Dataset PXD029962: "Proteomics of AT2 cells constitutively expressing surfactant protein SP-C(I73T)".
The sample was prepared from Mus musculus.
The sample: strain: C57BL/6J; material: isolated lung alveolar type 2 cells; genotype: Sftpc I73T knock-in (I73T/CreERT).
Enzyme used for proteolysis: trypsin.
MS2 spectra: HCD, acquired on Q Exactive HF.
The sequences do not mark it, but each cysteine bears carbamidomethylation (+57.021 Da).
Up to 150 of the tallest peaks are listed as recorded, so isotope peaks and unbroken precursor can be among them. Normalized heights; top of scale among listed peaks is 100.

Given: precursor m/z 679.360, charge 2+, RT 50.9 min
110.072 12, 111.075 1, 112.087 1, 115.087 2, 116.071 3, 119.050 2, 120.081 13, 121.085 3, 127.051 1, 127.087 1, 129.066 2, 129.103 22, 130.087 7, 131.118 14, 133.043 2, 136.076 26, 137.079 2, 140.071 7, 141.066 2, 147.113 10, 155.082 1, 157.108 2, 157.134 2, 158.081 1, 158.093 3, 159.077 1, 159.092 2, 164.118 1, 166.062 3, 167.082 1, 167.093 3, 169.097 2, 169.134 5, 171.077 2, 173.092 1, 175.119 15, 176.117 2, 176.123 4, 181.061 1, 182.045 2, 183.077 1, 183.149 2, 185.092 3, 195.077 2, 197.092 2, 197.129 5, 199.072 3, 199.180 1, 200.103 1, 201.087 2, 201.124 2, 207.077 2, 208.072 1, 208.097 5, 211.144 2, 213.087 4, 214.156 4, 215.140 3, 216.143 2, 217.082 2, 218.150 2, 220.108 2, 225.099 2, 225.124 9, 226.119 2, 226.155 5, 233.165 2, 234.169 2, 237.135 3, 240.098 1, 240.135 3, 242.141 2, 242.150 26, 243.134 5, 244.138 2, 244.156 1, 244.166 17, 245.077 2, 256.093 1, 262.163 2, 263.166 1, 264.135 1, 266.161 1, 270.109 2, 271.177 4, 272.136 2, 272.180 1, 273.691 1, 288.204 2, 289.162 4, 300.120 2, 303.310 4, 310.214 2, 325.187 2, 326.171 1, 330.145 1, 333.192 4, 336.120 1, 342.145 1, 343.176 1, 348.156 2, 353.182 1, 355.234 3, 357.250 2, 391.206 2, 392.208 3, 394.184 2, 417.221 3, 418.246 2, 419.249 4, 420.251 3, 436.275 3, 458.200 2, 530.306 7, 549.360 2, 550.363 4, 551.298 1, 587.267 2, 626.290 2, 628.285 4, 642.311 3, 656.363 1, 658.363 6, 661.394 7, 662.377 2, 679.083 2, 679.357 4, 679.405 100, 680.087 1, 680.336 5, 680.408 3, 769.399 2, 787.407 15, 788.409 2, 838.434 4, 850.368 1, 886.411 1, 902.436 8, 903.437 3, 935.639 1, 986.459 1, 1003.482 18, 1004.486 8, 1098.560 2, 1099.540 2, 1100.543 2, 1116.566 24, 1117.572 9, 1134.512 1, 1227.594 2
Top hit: LQLTDEQLQNR
Confidence in the match: 99%
Modifications: none | Elemental formula: C56H96N18O21 | Share of listed intensity explained: 29% | Source protein: von Willebrand factor A domain-containing protein 8 (Vwa8, Q8CC88) | Protein positions: 556-566 | Species: Mus musculus | Precursor neutral mass: 1356.705 Da
Assignments: 112.087 imm. R-NH3, 157.108 y1-H2O, 158.093 y1-NH3, 175.119 y1, 176.123 y1 isotope, 214.156 a2, 225.124 b2-NH3, 242.150 b2, 272.136 y2-NH3, 289.162 y2, 355.234 b3, 417.221 y3, 530.306 y4, 658.363 y5, 679.357 precursor^2+, 769.399 y6-H2O, 787.407 y6, 788.409 y6 isotope, 902.436 y7, 903.437 y7 isotope, 986.459 y8-NH3, 1003.482 y8, 1004.486 y8 isotope, 1098.560 y9-H2O, 1099.540 y9-NH3, 1100.543 y9-NH3 isotope, 1116.566 y9, 1117.572 y9 isotope, 1227.594 y10-NH3